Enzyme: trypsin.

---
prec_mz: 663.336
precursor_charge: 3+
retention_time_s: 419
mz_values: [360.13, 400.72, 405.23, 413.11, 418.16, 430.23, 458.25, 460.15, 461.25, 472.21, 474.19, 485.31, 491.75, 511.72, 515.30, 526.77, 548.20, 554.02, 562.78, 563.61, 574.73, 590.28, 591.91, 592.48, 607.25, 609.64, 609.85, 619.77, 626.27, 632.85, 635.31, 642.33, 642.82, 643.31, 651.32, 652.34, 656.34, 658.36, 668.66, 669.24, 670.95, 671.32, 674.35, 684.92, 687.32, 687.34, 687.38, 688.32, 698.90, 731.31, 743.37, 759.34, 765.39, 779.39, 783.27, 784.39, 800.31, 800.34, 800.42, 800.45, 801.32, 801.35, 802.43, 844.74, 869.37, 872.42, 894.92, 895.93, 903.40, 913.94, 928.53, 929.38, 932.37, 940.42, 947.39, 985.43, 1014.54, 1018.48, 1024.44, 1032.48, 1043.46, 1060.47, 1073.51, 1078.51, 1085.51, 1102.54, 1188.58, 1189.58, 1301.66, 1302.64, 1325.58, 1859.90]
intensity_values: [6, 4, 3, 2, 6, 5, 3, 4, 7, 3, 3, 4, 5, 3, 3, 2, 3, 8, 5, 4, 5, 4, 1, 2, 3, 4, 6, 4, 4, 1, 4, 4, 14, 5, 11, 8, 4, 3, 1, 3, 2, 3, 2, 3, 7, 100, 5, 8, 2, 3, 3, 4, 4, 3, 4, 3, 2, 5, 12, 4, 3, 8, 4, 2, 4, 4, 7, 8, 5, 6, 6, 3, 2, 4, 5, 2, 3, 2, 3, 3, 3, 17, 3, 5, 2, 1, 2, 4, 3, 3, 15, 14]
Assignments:
| m/z | ion |
|---|---|
| 461.25 | y4 |
| 590.28 | y5 |
| 687.34 | y6 |
| 800.42 | y7 |
| 400.72 | y7^2 |
| 928.53 | y8 |
| 894.92 | y16^2 |
| 1859.90 | y17 |
| 430.23 | b4 |
| 947.39 | b9 |
| 1060.47 | b10 |
| 1188.58 | b11 |
| 1301.66 | b12 |
| 651.32 | b12^2 |
| 800.34 | b8-18 |
| 801.32 | b8-17 |
| 929.38 | b9-18 |
| 1043.46 | b10-17 |
| 642.33 | b12-18^2 |
| 642.82 | b12-17^2 |
| 1032.48 | a10 |
Shortlist:
* KATEDEGSELKIPEATNR, probability 0.99
Modified residues: none; Theoretical neutral mass: 1986.9858 Da; Bond coverage: 9 of 17; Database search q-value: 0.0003; Precursor neutral mass: 1986.986 Da; Residues the ladder does not order: T3-E4, D5-E9, A15-R18